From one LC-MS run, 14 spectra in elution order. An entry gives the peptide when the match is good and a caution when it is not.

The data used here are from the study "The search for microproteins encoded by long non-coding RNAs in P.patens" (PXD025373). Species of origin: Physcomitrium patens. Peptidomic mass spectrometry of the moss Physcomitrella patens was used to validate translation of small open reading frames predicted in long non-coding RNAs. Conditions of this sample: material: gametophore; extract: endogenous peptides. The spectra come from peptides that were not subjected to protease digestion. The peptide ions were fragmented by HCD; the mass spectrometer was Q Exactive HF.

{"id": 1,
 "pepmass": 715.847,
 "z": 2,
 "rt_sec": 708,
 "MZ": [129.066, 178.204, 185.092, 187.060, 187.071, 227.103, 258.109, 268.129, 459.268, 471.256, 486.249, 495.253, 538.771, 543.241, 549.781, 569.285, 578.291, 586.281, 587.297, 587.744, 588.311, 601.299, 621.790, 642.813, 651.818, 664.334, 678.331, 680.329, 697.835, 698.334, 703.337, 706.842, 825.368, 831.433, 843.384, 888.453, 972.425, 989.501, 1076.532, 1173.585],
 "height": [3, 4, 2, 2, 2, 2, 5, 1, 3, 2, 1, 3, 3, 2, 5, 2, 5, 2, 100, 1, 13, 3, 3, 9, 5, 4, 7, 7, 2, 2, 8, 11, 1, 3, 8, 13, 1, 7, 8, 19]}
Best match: AGEPSTGKDERNLG [0.99]
Cleavages seen: 12 of 13
Taxon: Physcomitrium patens
Measured neutral mass: 1429.679 Da
Peaks accounted for: 459.268 = y4 | 588.311 = y5 | 703.337 = y6 | 831.433 = y7 | 888.453 = y8 | 989.501 = y9 | 495.253 = y9++ | 1076.532 = y10 | 538.771 = y10++ | 1173.585 = y11 | 587.297 = y11++ | 651.818 = y12++ | 680.329 = y13++ | 129.066 = b2 | 258.109 = b3 | 543.241 = b6 | 843.384 = b9 | 972.425 = b10 | 621.790 = b12++ | 678.331 = b13++ | 486.249 = y9-H2O++ | 578.291 = y11-H2O++ | 642.813 = y12-H2O++ | 825.368 = b9-H2O | 706.842 = parent-H2O++ | 185.092 = int(PS) | 187.071 = int(GE) | 227.103 = int(EP) | 471.256 = int(PSTGK) | 586.281 = int(PSTGKD)

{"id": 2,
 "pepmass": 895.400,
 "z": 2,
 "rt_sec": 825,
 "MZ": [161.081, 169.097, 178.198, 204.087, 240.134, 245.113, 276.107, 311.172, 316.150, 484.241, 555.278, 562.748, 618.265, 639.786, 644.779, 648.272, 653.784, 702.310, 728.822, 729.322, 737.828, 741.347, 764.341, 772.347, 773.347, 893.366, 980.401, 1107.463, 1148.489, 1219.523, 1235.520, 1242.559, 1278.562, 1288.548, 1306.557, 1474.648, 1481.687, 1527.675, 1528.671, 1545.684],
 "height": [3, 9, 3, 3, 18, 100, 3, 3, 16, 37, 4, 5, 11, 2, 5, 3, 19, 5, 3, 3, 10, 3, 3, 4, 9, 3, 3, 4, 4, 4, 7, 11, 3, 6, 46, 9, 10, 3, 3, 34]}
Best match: TGPASKDDSTM[Oxidation]QAPAAPE [0.90]
Cleavages seen: 7 of 17
Taxon: Physcomitrium patens
Measured neutral mass: 1788.785 Da
Peaks accounted for: 245.113 = y2 | 316.150 = y3 | 484.241 = y5 | 555.278 = y6 | 772.347 = b8 | 1107.463 = b11 | 1235.520 = b12 | 618.265 = b12++ | 1306.557 = b13 | 653.784 = b13++ | 702.310 = b14++ | 1474.648 = b15 | 737.828 = b15++ | 1545.684 = b16 | 773.347 = b16++ | 1242.559 = b13-CH4SO | 1288.548 = b13-H2O | 644.779 = b13-H2O++ | 728.822 = b15-H2O++ | 729.322 = b15-NH3++ | 1481.687 = b16-CH4SO | 1527.675 = b16-H2O | 1528.671 = b16-NH3 | 764.341 = b16-H2O++ | 1278.562 = a13 | 169.097 = int(PA) | 240.134 = int(APA) | 311.172 = int(APAA)

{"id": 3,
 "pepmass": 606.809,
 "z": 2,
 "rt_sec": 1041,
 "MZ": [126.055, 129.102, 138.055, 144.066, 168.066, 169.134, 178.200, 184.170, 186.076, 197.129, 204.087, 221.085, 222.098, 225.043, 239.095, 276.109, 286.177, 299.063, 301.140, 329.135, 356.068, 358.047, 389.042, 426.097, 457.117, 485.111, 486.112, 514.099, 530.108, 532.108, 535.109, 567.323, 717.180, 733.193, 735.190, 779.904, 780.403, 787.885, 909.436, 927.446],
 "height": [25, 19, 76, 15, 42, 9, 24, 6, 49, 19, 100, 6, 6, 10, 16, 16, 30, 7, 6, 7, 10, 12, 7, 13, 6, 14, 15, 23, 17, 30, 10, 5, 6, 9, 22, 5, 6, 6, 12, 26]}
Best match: ETKAEEPAAPVA [0.60]; or something unlisted [0.40]
Measured neutral mass: 1211.603 Da
Peaks accounted for: 286.177 = y3 | 927.446 = b9 | 909.436 = b9-H2O

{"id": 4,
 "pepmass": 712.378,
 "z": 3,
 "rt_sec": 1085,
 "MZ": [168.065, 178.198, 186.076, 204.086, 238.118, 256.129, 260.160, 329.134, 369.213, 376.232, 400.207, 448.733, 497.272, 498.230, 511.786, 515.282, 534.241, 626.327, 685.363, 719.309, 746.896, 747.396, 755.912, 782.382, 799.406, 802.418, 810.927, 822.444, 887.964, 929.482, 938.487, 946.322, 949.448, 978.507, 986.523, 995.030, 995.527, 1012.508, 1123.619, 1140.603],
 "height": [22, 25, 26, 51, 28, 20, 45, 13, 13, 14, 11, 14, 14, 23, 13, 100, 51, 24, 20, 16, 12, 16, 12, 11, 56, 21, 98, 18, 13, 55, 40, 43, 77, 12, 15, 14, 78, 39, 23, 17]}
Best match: AGSQKGGVNPVKPGTNQPGTLQ [0.90]
Cleavages seen: 10 of 21
Taxon: Physcomitrium patens
Measured neutral mass: 2134.112 Da
Peaks accounted for: 260.160 = y2 | 515.282 = y5 | 1012.508 = y10 | 1140.603 = y11 | 685.363 = b8 | 799.406 = b9 | 400.207 = b9++ | 448.733 = b10++ | 995.527 = b11 | 1123.619 = b12 | 746.896 = b16++ | 810.927 = b17++ | 887.964 = b19++ | 938.487 = b20++ | 995.030 = b21++ | 497.272 = y5-H2O | 782.382 = b9-NH3 | 978.507 = b11-NH3 | 802.418 = b17-NH3++ | 929.482 = b20-H2O++ | 986.523 = b21-NH3++ | 238.118 = int(PGT-H2O) | 256.129 = int(PGT) | 369.213 = int(PGTL) | 498.230 = int(PGTNQ) | 747.396 = b16++ iso1

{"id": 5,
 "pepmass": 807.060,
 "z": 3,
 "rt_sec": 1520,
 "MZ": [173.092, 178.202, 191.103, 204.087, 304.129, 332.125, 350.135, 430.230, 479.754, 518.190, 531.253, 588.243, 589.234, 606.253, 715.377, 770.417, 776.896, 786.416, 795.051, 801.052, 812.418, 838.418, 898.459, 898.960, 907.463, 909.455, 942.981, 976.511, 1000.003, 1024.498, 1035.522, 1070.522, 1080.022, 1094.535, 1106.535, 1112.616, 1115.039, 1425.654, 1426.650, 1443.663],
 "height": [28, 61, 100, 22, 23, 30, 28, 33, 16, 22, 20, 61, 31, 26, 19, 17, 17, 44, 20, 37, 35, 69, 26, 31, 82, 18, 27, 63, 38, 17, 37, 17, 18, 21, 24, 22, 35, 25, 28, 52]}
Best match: EGYANAPGQRAVNDPKYGTPAATA [0.90]
Cleavages seen: 7 of 23
Taxon: Physcomitrium patens
Measured neutral mass: 2418.158 Da
Peaks accounted for: 191.103 = y2 | 430.230 = y5 | 976.511 = y10 | 907.463 = y18++ | 942.981 = y19++ | 1000.003 = y20++ | 1035.522 = y21++ | 350.135 = b3 | 606.253 = b6 | 1443.663 = b14 | 1115.039 = b22++ | 173.092 = y2-H2O | 479.754 = y10-H2O++ | 898.459 = y18-H2O++ | 332.125 = b3-H2O | 518.190 = b5-NH3 | 588.243 = b6-H2O | 1425.654 = b14-H2O | 1070.522 = b21-H2O++ | 1106.535 = b22-NH3++ | 801.052 = parent-H2O+++ | 898.960 = y18-H2O++ iso1 | 1426.650 = b14-H2O iso1

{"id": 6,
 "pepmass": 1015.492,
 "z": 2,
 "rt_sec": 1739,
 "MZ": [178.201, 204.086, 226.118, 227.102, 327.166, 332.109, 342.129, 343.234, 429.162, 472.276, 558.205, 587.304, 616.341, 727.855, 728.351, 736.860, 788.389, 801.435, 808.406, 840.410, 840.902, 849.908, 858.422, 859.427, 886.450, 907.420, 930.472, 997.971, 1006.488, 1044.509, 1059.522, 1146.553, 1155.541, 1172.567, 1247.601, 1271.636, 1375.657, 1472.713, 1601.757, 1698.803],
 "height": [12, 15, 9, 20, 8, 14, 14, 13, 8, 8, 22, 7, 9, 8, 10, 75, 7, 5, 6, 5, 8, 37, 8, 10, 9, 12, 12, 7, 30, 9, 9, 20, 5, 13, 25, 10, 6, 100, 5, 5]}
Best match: EEGVTDKVQNAAGDAANNVK [0.90]
Cleavages seen: 9 of 19
Taxon: Physcomitrium patens
Measured neutral mass: 2028.969 Da
Peaks accounted for: 616.341 = y6 | 788.389 = y8 | 859.427 = y9 | 930.472 = y10 | 1044.509 = y11 | 1172.567 = y12 | 1271.636 = y13 | 808.406 = y16++ | 886.450 = y18++ | 858.422 = b8 | 1155.541 = y12-NH3 | 840.410 = b8-H2O | 1006.488 = parent-H2O++
Probably mixed in: SEDPEPQTSEETIDEPVK [z=2] - 332.109 = b3 | 343.234 = y3 | 429.162 = b4 | 472.276 = y4 | 558.205 = b5 | 587.304 = y5 | 801.435 = y7 | 1059.522 = y9 | 1146.553 = y10 | 1247.601 = y11 | 1375.657 = y12 | 1472.713 = y13 | 1601.757 = y14 | 1698.803 = y15

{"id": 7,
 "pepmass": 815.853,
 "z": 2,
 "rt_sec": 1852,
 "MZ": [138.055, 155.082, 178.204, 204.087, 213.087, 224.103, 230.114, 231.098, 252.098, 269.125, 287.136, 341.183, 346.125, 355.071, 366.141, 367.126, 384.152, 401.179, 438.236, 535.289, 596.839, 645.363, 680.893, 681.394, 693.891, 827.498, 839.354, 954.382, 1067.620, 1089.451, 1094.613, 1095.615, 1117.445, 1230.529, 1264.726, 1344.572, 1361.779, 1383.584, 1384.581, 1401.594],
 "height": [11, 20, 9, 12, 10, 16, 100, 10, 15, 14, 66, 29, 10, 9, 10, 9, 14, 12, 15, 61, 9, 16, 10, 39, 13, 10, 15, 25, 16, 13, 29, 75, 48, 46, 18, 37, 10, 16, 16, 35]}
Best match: TEDINHEDYLNGPN [0.99]
Cleavages seen: 8 of 13
Taxon: Physcomitrium patens
Measured neutral mass: 1629.691 Da
Peaks accounted for: 230.114 = y2 | 287.136 = y3 | 401.179 = y4 | 231.098 = b2 | 346.125 = b3 | 839.354 = b7 | 954.382 = b8 | 1117.445 = b9 | 1230.529 = b10 | 1344.572 = b11 | 1401.594 = b12 | 269.125 = y3-H2O | 384.152 = y4-NH3 | 213.087 = b2-H2O | 1383.584 = b12-H2O | 1089.451 = a9 | 155.082 = int(GP) | 1384.581 = b12-H2O iso1

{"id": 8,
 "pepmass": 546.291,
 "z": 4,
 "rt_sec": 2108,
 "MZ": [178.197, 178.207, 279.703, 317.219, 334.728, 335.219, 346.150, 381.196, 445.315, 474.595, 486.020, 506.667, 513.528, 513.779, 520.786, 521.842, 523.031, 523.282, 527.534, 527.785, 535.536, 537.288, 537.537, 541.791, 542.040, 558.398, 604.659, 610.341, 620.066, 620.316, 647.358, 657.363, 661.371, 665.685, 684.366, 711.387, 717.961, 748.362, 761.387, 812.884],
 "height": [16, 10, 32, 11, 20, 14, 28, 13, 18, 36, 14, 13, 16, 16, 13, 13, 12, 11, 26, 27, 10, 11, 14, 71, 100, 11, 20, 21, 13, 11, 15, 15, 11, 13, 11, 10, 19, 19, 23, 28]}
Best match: [Acetyl]-AEKKFDTTKMSGEELKKLG [0.90]
Cleavages seen: 8 of 18
Taxon: Physcomitrium patens
Measured neutral mass: 2181.135 Da
Peaks accounted for: 317.219 = y3 | 445.315 = y4 | 558.398 = y5 | 279.703 = y5++ | 610.341 = y11++ | 711.387 = y13++ | 474.595 = y13+++ | 604.659 = y16+++ | 647.358 = y17+++ | 761.387 = b6 | 381.196 = b6++ | 748.362 = b13++ | 812.884 = b14++ | 335.219 = y6-H2O++ | 537.288 = b9-H2O++ | 541.791 = parent-H2O++++ | 542.040 = parent-NH3++++

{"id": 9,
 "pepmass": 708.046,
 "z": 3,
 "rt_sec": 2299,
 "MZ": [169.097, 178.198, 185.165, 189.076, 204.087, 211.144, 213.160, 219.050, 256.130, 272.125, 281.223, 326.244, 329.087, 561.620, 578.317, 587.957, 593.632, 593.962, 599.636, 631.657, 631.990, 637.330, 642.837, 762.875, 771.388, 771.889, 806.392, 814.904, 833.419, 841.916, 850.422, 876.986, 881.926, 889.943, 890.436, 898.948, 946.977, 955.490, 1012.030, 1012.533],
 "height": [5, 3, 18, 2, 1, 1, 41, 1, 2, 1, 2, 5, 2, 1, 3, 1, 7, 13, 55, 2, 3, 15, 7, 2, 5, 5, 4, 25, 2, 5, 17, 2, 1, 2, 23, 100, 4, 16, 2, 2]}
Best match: VLLPASQEENPSLAVRREN [0.90]
Cleavages seen: 8 of 18
Taxon: Physcomitrium patens
Measured neutral mass: 2121.116 Da
Peaks accounted for: 578.317 = y10++ | 642.837 = y11++ | 771.388 = y13++ | 814.904 = y14++ | 850.422 = y15++ | 898.948 = y16++ | 599.636 = y16+++ | 955.490 = y17++ | 637.330 = y17+++ | 1012.030 = y18++ | 213.160 = b2 | 326.244 = b3 | 762.875 = y13-NH3++ | 806.392 = y14-NH3++ | 841.916 = y15-NH3++ | 889.943 = y16-H2O++ | 890.436 = y16-NH3++ | 946.977 = y17-NH3++ | 185.165 = a2 | 169.097 = int(PA) | 211.144 = int(LP) | 256.130 = int(PAS) | 771.889 = y13++ iso1 | 1012.533 = y18++ iso1

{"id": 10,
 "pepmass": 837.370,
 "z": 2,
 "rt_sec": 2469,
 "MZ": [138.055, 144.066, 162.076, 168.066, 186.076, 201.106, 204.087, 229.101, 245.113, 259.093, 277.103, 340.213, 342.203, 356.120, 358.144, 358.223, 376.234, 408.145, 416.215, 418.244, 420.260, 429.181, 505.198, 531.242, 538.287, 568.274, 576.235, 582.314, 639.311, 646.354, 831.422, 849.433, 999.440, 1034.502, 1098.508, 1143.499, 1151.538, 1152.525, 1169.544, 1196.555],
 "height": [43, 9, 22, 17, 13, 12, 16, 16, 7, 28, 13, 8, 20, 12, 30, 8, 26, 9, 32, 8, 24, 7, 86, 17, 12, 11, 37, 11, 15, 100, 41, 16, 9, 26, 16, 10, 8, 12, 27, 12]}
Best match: TSNIDPADQGVAPMEE [0.90]
Cleavages seen: 7 of 15
Taxon: Physcomitrium patens
Measured neutral mass: 1672.725 Da
Peaks accounted for: 277.103 = y2 | 408.145 = y3 | 505.198 = y4 | 576.235 = y5 | 1143.499 = y11 | 416.215 = b4 | 531.242 = b5 | 999.440 = b10 | 1098.508 = b11 | 1169.544 = b12 | 259.093 = y2-H2O | 1151.538 = b12-H2O | 1152.525 = b12-NH3 | 358.144 = int(PME) | 429.181 = int(APME) | 568.274 = int(PADQGV)

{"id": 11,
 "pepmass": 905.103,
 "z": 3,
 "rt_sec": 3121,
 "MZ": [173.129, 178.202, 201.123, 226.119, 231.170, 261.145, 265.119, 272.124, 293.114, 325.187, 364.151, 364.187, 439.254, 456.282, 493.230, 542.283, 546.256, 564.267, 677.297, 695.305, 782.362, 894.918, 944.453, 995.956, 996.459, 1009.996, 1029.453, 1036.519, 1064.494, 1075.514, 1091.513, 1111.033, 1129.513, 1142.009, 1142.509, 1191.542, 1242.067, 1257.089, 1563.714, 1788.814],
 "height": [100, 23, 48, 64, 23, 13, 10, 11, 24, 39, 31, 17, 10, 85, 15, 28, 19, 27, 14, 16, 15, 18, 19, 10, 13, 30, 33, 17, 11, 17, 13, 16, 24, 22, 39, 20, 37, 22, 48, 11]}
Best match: TVYEAMPNPSEHKISQEQGMPQVL [0.90]
Cleavages seen: 7 of 23
Taxon: Physcomitrium patens
Measured neutral mass: 2712.287 Da
Peaks accounted for: 231.170 = y2 | 456.282 = y4 | 1009.996 = y18++ | 1075.514 = y19++ | 1111.033 = y20++ | 1257.089 = y22++ | 201.123 = b2 | 364.187 = b3 | 493.230 = b4 | 564.267 = b5 | 695.305 = b6 | 1129.513 = b20++ | 1242.067 = b22++ | 439.254 = y4-NH3 | 546.256 = b5-H2O | 677.297 = b6-H2O | 173.129 = a2 | 226.119 = int(PQ) | 265.119 = int(YE-CO) | 293.114 = int(YE) | 325.187 = int(PQV) | 364.151 = int(YEA)

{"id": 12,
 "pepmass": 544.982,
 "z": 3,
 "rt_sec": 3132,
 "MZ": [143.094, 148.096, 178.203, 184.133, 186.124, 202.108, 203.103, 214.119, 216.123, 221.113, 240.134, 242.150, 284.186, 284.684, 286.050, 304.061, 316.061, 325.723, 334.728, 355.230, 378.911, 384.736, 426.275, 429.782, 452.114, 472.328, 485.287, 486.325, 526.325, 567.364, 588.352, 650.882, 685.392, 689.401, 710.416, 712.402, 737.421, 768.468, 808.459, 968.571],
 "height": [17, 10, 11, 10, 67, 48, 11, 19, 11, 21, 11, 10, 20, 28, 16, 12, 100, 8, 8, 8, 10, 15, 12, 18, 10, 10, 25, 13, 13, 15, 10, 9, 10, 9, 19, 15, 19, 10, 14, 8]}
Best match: NVEKIQLAFKQITT [0.90]
Cleavages seen: 5 of 13
Taxon: Physcomitrium patens
Measured neutral mass: 1631.924 Da
Peaks accounted for: 221.113 = y2 | 737.421 = y6 | 808.459 = y7 | 710.416 = y12++ | 214.119 = b2 | 712.402 = b6 | 203.103 = y2-H2O | 186.124 = a2 | 426.275 = int(IQLA)

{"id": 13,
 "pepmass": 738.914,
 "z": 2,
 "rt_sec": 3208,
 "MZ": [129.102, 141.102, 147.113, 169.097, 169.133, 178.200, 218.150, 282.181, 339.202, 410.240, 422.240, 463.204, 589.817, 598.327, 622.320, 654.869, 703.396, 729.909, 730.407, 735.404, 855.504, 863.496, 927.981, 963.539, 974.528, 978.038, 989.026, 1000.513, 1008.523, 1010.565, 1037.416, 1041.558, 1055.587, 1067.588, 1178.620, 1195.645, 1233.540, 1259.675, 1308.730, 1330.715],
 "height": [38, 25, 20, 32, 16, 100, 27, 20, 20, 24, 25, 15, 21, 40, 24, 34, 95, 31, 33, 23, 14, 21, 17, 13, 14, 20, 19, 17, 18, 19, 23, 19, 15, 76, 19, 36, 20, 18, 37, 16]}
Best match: APLQGFKIAEGFAK [0.99]
Cleavages seen: 11 of 13
Taxon: Physcomitrium patens
Measured neutral mass: 1475.813 Da
Peaks accounted for: 147.113 = y1 | 218.150 = y2 | 422.240 = y4 | 622.320 = y6 | 735.404 = y7 | 863.496 = y8 | 1010.565 = y9 | 1067.588 = y10 | 1195.645 = y11 | 598.327 = y11++ | 1308.730 = y12 | 654.869 = y12++ | 703.396 = y13++ | 169.097 = b2 | 282.181 = b3 | 410.240 = b4 | 855.504 = b8 | 1055.587 = b10 | 1259.675 = b12 | 1330.715 = b13 | 129.102 = y1-H2O | 1178.620 = y11-NH3 | 589.817 = y11-NH3++ | 141.102 = a2 | 729.909 = parent-H2O++ | 730.407 = parent-NH3++ | 339.202 = int(PLQ)

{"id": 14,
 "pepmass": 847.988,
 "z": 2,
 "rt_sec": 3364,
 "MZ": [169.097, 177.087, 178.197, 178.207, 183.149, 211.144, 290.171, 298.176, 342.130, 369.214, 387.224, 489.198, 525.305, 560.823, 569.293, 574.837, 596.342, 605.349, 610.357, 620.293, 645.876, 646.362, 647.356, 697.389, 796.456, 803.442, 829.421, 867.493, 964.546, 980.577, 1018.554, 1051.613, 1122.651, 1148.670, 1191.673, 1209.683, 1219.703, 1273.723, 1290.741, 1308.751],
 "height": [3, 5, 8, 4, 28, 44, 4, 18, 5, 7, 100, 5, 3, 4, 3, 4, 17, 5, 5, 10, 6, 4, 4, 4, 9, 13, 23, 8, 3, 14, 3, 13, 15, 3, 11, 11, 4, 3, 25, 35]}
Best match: APATVEKVALAASVPISA [0.99]
Cleavages seen: 12 of 17
Taxon: Physcomitrium patens
Measured neutral mass: 1693.961 Da
Peaks accounted for: 177.087 = y2 | 290.171 = y3 | 387.224 = y4 | 169.097 = b2 | 569.293 = b6 | 697.389 = b7 | 796.456 = b8 | 867.493 = b9 | 980.577 = b10 | 1051.613 = b11 | 1122.651 = b12 | 1209.683 = b13 | 605.349 = b13++ | 1308.751 = b14 | 369.214 = y4-H2O | 1191.673 = b13-H2O | 596.342 = b13-H2O++ | 1290.741 = b14-H2O | 645.876 = b14-H2O++ | 646.362 = b14-NH3++ | 183.149 = int(PI-CO) | 211.144 = int(PI) | 298.176 = int(PIS)